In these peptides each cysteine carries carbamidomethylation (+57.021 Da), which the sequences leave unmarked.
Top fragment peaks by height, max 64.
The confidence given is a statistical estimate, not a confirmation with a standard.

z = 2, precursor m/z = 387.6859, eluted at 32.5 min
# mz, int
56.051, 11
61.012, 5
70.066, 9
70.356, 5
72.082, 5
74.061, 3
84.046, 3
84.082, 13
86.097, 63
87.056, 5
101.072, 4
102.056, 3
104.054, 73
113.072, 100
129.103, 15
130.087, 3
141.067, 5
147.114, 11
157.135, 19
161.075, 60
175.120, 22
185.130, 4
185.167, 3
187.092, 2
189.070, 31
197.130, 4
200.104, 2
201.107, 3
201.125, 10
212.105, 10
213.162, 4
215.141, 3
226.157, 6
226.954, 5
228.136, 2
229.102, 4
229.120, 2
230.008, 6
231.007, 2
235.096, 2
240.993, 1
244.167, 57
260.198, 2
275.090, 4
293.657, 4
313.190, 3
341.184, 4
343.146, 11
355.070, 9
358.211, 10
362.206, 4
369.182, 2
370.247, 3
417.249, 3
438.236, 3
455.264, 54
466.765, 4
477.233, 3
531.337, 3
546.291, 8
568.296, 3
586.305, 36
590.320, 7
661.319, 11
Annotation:
y(1)	147.114
y(2)	244.167
y(3)	358.211
y(4)	455.264
y(4)(2+)	228.136
y(5)	586.305
y(5)(2+)	293.657
b(2)	189.070
y(1)-H2O	129.103
y(1)-NH3	130.087
y(2)-H2O	226.157
y(3)-NH3	341.184
y(4)-NH3	438.236
a(2)	161.075
MP-CO internal	201.107
PN internal	212.105
MP internal	229.102
MPN internal	343.146
P immonium	70.066
K-NH3 immonium	84.082
N immonium	87.056
M immonium	104.054
Best candidate: GMMPNPK 99%
Intensity explained: 53% | Neutral mass: 773.357 Da | Stretches of unproven order: G1-M2

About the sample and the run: Peptides were produced with trypsin as the protease. Source instrument: Q Exactive.